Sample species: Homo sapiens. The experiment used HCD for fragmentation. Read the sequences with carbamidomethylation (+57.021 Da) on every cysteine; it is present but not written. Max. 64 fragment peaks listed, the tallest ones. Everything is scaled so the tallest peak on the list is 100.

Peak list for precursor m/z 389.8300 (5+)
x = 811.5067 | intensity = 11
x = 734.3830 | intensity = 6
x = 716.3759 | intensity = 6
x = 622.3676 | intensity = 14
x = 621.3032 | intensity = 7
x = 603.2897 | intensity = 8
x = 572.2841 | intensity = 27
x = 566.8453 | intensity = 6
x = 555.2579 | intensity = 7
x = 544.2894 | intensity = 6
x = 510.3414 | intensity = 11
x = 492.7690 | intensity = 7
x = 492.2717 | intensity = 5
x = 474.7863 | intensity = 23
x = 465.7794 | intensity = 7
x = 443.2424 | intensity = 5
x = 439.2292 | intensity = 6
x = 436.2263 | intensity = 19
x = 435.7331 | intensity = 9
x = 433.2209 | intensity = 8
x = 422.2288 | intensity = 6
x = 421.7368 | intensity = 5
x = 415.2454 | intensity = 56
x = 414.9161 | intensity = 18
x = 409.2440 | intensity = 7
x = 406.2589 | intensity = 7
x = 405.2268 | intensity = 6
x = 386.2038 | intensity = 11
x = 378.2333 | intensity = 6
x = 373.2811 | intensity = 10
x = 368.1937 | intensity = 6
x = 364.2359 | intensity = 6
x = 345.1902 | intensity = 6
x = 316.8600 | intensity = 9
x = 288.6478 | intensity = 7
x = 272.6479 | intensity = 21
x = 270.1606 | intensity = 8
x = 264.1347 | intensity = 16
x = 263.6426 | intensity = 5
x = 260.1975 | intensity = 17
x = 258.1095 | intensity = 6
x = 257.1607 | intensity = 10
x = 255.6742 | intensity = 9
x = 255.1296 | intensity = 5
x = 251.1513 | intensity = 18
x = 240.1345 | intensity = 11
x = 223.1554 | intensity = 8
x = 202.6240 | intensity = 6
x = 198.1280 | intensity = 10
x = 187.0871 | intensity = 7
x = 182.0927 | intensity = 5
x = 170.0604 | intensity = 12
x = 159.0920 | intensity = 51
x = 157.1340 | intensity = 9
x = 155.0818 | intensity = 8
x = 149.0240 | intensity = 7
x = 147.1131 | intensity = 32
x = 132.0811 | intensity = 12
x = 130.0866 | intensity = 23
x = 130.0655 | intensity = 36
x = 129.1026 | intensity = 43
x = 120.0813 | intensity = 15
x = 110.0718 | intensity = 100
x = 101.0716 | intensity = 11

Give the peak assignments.
147.1131 (y1), 260.1975 (y2), 373.2811 (y3), 510.3414 (y4), 255.6742 (y4²⁺), 811.5067 (y7), 406.2589 (y7²⁺), 474.7863 (y8²⁺), 316.8600 (y8³⁺), 566.8453 (y10²⁺), 378.2333 (y10³⁺), 257.1607 (b2), 386.2038 (b3), 572.2841 (b4), 129.1026 (y1-H2O), 130.0866 (y1-NH3), 465.7794 (y8-H2O²⁺), 622.3676 (y11-NH3²⁺), 240.1345 (b2-NH3), 368.1937 (b3-H2O), 555.2579 (b4-NH3), 544.2894 (a4), 223.1554 (internal-IH-CO), 251.1513 (internal-IH), 258.1095 (internal-QE), 364.2359 (internal-IHL), 439.2292 (internal-IHST), 101.0716 (immonium Q), 110.0718 (immonium H), 159.0920 (immonium W)

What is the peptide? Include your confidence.
* KQEWIQAIHSTIHLLK (confidence 90%)